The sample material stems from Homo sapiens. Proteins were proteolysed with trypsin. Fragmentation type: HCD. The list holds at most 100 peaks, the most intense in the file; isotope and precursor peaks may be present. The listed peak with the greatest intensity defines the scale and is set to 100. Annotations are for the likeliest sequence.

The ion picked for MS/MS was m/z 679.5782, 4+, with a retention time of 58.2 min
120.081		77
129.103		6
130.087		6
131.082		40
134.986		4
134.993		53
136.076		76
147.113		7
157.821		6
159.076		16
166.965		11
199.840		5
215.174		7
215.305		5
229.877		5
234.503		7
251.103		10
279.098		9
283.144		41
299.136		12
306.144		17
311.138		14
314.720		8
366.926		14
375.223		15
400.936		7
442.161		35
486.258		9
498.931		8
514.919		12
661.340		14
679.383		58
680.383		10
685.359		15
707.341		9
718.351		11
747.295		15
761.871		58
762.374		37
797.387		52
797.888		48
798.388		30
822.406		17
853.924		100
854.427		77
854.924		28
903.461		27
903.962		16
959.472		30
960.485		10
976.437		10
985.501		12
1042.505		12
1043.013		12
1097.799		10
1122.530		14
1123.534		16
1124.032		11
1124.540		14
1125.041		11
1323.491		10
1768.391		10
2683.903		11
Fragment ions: 147.113 -> y1 | 375.223 -> y3 | 685.359 -> y5 | 822.406 -> y6 | 959.472 -> y7 | 718.351 -> y11++ | 761.871 -> y12++ | 797.387 -> y13++ | 853.924 -> y14++ | 903.461 -> y15++ | 1042.505 -> y17++ | 159.076 -> b2 | 306.144 -> b3 | 747.295 -> b6 | 129.103 -> y1-H2O | 130.087 -> y1-NH3 | 131.082 -> a2 | 251.103 -> internal-YD-CO | 279.098 -> internal-YD | 283.144 -> internal-FY-CO | 311.138 -> internal-FY | 442.161 -> internal-YYD | 120.081 -> F immonium | 136.076 -> Y immonium | 762.374 -> y12++ M+1 | 797.888 -> y13++ M+1 | 798.388 -> y13++ M+2 | 854.427 -> y14++ M+1 | 854.924 -> y14++ M+2 | 903.962 -> y15++ M+1 | 1043.013 -> y17++ M+1
Peptide: SAFYYDYVLASDVVYHHYFLDK (0.90)
Molecular formula: C132H175N27O36
Calculated monoisotopic mass: 2714.2693 Da
Bond coverage: 14 of 21
Species: Homo sapiens
Order taken from the database: S1-A2, D12-Y15, Y18-F19, L20-D21